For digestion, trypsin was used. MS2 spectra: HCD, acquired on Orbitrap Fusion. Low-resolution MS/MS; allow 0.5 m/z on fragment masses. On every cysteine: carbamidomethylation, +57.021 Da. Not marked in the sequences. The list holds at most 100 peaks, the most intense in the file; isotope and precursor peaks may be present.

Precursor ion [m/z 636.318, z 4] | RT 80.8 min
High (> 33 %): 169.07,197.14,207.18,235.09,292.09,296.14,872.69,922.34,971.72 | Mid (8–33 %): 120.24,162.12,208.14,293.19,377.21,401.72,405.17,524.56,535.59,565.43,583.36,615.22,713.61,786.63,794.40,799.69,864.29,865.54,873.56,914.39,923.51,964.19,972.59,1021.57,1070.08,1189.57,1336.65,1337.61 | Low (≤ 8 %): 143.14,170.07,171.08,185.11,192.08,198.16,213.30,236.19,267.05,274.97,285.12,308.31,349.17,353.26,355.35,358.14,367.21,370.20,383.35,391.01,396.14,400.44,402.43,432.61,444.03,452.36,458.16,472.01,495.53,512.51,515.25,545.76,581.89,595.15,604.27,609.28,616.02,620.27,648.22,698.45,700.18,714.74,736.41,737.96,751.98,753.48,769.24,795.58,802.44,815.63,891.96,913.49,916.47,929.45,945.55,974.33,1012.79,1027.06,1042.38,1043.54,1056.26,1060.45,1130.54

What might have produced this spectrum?
1) SFGLPVVVGVNHFFQDTDAEHAR	99%

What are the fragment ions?
120.24  F immonium
192.08  y3^2
207.18  a2
235.09  b2
292.09  b3
377.21  a4
383.35  y3
405.17  b4
535.59  b11^2
583.36  y5 or b6-H2O
615.22  y16^3
698.45  y6
713.61  y19^3
794.40  y13^2
872.69  b16^2 or y15^2
914.39  y8
922.34  y16^2
971.72  y17^2
1042.38  y9
1189.57  y10
1336.65  y11
1337.61  y11+i